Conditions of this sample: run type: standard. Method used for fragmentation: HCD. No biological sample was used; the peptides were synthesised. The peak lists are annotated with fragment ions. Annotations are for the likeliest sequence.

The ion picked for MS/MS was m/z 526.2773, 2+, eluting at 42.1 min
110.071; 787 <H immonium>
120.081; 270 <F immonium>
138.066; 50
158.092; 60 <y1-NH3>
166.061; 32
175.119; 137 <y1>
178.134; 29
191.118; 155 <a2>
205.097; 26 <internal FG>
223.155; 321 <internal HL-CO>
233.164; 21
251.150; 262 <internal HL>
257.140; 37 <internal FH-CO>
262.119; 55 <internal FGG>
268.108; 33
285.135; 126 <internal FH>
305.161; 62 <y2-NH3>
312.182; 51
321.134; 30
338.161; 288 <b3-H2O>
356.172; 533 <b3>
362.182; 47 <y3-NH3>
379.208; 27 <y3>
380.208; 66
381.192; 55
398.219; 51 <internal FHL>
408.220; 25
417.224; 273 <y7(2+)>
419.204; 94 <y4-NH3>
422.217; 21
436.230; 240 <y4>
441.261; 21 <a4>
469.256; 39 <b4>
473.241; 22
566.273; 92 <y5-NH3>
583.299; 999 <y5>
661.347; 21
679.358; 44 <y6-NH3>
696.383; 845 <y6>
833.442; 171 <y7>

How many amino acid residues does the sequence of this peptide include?
9 residues in total.

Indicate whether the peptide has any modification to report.
Nope.

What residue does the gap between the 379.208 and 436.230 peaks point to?
Observed difference: 57.022. Matching residue: glycine (G). Residue mass: 57.021.

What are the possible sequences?
1. AFHLFGGFR: very strong, 99%

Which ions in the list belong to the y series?
y1, y3, y4, y5, y6 and y7.

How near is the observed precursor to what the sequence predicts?
Computed m/z 526.2772, giving +0.1 ppm error.

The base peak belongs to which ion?
The ion y5 gives the peak at m/z 583.299; it corresponds to the last 5 residues (FGGFR), charge 1+.